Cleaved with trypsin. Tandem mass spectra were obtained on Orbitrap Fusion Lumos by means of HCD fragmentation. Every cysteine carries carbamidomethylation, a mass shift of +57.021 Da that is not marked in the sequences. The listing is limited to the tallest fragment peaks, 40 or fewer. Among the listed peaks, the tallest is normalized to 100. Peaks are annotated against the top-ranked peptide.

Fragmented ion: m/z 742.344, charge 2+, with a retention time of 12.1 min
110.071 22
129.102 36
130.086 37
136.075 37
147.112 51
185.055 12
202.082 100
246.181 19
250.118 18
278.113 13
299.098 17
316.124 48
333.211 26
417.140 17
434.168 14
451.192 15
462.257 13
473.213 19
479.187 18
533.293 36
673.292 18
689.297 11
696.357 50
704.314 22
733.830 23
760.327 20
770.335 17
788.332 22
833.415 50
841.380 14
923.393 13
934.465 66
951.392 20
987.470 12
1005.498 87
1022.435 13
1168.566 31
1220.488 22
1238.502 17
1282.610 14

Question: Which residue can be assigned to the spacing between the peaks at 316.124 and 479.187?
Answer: Observed 163.063, residue mass 163.063, matched to tyrosine (Y).

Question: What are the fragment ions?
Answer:
y1: 147.11
y2: 246.18
y3: 333.21
y4: 462.26
y5: 533.29
y6: 696.36
y7: 833.42
y8: 934.47
y9: 1005.50
y10: 1168.57
y11: 1282.61
b2: 202.08
b3: 316.12
b4: 479.19
b7: 788.33
b8: 951.39
b9: 1022.44
b11: 1238.50
y1-H2O: 129.10
y1-NH3: 130.09
b2-NH3: 185.06
b3-NH3: 299.10
b11-H2O: 1220.49
a4: 451.19
precursor-NH3++: 733.83
int. NY-CO: 250.12
int. NY: 278.11
int. YATH: 473.21
imm H: 110.07
imm Y: 136.08

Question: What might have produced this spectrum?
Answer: SNNYATHYAESVK (confident, 99%)

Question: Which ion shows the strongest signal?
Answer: m/z 202.082 is assigned as b2, that is, the first 2 residues (SN), charge 1+.